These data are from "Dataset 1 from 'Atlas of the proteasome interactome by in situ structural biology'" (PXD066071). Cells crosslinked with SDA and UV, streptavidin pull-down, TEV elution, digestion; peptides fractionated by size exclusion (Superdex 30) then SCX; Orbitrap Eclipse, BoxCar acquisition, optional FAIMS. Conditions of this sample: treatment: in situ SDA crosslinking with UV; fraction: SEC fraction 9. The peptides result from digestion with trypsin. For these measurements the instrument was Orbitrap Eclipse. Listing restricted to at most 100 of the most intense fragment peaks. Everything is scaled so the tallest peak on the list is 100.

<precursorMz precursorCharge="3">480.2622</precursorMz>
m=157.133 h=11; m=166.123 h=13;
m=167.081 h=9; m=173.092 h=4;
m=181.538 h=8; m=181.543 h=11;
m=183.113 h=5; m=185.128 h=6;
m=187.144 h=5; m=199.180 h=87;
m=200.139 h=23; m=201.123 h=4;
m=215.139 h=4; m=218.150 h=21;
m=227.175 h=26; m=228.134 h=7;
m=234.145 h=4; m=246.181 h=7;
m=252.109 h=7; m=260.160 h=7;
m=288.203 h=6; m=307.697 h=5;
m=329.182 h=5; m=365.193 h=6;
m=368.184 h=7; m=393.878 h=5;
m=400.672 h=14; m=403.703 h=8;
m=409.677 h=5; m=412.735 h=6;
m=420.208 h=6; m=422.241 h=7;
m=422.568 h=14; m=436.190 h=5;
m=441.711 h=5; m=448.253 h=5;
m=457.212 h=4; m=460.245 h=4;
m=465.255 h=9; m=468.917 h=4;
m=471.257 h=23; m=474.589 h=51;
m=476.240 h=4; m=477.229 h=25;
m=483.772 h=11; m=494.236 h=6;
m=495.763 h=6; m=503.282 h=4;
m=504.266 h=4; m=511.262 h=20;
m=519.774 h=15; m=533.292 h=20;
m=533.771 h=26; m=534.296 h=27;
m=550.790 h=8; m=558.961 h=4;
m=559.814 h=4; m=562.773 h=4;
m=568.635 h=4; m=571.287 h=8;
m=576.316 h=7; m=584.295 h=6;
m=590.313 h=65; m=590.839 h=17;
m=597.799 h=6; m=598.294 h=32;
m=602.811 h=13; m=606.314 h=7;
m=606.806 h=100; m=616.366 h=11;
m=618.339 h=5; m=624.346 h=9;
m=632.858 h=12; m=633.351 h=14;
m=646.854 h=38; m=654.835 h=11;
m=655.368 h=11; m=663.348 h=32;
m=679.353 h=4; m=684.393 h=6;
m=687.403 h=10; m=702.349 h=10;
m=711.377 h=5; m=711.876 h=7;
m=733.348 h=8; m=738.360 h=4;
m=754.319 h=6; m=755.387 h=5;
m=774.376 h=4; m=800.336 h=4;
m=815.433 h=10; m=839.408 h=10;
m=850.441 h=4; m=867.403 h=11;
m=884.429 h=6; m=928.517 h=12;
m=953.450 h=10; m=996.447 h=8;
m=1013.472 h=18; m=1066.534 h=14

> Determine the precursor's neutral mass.
Neutral mass = 3 × (m/z − 1.00728) = 1437.765 Da.

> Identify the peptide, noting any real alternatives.
LIAKEEMIHNLQ (high)

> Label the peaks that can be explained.
260.16 → y2
511.26 → y4
624.35 → y5
755.39 → y6
884.43 → y7
1013.47 → y8
571.29 → y9^2
606.81 → y10^2
663.35 → y11^2
227.18 → b2
684.39 → b6
815.43 → b7
928.52 → b8
533.29 → b9^2
590.31 → b10^2
646.85 → b11^2
494.24 → y4-NH3
738.36 → y6-NH3
867.40 → y7-NH3
996.45 → y8-NH3
562.77 → y9-NH3^2
597.80 → y10-H2O^2
598.29 → y10-NH3^2
654.84 → y11-NH3^2
199.18 → a2
474.59 → prec-NH3^3
157.13 → internal IA-CO
185.13 → internal IA
200.14 → internal AK
228.13 → internal NL
252.11 → internal HN
329.18 → internal AKE
365.19 → internal IHN

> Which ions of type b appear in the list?
b2, b6, b7, b8, b9, b10 and b11.

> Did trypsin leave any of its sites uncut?
1, namely after K4.

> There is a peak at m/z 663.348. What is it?
The ion y11^2 gives the peak at m/z 663.348; it corresponds to the last 11 residues (IAKEEMIHNLQ), charge 2+.